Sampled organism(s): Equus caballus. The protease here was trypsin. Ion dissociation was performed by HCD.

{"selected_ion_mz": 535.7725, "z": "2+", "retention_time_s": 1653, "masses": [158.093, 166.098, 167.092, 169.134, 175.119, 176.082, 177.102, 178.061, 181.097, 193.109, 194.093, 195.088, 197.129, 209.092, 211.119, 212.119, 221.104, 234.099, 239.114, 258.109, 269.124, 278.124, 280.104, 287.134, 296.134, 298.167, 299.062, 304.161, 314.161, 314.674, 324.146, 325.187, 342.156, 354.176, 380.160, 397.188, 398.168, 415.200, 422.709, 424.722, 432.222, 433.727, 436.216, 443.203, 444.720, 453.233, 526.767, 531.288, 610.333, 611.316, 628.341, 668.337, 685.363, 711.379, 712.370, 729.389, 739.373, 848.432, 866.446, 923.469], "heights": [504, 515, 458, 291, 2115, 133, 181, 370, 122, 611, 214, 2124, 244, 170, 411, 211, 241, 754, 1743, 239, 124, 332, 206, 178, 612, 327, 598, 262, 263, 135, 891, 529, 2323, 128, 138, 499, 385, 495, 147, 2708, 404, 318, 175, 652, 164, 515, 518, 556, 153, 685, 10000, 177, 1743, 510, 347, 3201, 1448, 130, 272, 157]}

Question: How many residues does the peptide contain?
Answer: A total of 9 residues.

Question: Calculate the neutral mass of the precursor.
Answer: 1069.530 Da, obtained as 2 × (m/z − 1.00728).

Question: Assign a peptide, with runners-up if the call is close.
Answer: FGHTPVQER
Certainty: almost certain, 99%
Close rivals: none

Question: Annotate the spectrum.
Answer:
y1-NH3	158.093
internal GH-CO	167.092
internal PV-CO	169.134
y1	175.119
a2	177.102
internal GH	195.088
internal PV	197.129
internal HT-CO	211.119
internal HT-H2O	221.104
internal HT	239.114
internal QE	258.109
internal GHT-H2O	278.124
y2-NH3	287.134
internal GHT	296.134
y2	304.161
a3	314.161
y5 2+	314.674
b3-H2O	324.146
internal PVQ	325.187
b3	342.156
y7-H2O 2+	424.722
y3	432.222
y7 2+	433.727
b4	443.203
y8-H2O 2+	453.233
precursor-H2O 2+	526.767
y4	531.288
y5-H2O	610.333
y5-NH3	611.316
y5	628.341
y6-H2O	711.379
y6	729.389
y7-H2O	848.432
y7	866.446
y8	923.469

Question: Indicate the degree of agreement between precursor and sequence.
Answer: m/z (calc) = 535.7725; error = 0.0 ppm.

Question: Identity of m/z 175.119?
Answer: Ion y1 is the peak at m/z 175.119: the last residue (R), charge 1+.

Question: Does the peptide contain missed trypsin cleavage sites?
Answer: No missed sites.